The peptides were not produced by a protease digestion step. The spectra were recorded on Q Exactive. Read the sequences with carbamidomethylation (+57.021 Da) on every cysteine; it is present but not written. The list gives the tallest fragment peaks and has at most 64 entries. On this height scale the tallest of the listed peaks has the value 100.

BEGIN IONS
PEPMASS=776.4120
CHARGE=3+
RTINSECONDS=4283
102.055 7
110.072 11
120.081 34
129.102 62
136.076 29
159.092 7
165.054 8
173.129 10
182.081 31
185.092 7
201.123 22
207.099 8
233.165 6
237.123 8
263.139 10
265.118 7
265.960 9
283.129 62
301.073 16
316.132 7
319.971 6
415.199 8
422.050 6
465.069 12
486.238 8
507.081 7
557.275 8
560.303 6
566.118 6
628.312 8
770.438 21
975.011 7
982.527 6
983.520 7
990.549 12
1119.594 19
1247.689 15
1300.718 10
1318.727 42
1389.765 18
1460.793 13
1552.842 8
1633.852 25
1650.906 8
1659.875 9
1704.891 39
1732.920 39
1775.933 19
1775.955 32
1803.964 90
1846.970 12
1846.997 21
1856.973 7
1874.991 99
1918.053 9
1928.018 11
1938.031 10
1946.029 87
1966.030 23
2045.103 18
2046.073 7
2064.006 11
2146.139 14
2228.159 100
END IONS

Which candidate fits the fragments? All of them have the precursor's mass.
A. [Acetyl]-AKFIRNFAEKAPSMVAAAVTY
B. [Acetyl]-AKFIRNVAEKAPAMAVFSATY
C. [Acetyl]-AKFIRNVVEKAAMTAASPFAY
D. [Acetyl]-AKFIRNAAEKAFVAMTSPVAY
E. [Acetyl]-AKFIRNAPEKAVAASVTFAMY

Candidate A. Matches (b and y ions) = 14 for A, 4 for B, 3 for C, 3 for D and 2 for E.

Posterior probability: 99%
Peak identities:
  182.08 y1
  283.13 y2
  990.55 b8
  1119.59 b9
  560.30 b9++
  1247.69 b10
  1318.73 b11
  1633.85 b14
  1732.92 b15
  1803.96 b16
  1874.99 b17
  1946.03 b18
  2045.10 b19
  2146.14 b20
  265.12 y2-H2O
  1300.72 b11-H2O
  1856.97 b17-H2O
  1928.02 b18-H2O
  1775.96 a16
  1847.00 a17
  173.13 internal VT-CO
  185.09 internal PS
  201.12 internal VT
  316.13 internal PSM
  415.20 internal PSMV
  486.24 internal PSMVA
  557.28 internal PSMVAA
  102.06 Imm-E
  120.08 Imm-F
  136.08 Imm-Y